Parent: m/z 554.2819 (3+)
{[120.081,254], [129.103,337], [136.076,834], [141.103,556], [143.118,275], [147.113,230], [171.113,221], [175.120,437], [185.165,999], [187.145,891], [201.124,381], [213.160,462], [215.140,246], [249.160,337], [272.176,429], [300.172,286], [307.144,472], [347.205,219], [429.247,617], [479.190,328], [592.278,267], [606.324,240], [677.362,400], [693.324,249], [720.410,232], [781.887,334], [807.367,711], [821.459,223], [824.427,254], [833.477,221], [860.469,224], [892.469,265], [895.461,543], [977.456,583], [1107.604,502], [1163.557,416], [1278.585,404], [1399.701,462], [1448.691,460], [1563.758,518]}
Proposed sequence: VIGLDSVDDESKVER (90%)
Modifications: none
Calculated mass: 1659.8315 Da
Precursor error: -4.6 ppm
Explained intensity: 23%
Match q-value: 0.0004
Taxon: Sordaria macrospora
Neutral mass: 1659.824 Da
Annotation: y1+ (175.12), y8+ (977.46), y10+ (1163.56), y11+ (1278.59), y13+ (1448.69), b2+ (213.16), a2+ (185.17)

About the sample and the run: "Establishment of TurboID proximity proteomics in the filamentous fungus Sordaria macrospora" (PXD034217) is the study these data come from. The biological source of the sample is Sordaria macrospora. The sample: material: mycelium; medium: Sordaria Westergaard's medium with 50 nM biotin and 40 mg/L arginine; time: 4 days growth; treatment: biotin boost 10 µM, 30 min; extract: biotin affinity purification (Strep-Tactin). The proteins underwent trypsin digestion. Run on Q Exactive HF. Multiply charged fragments may be listed at their singly charged m/z, since the data were charge-deconvoluted.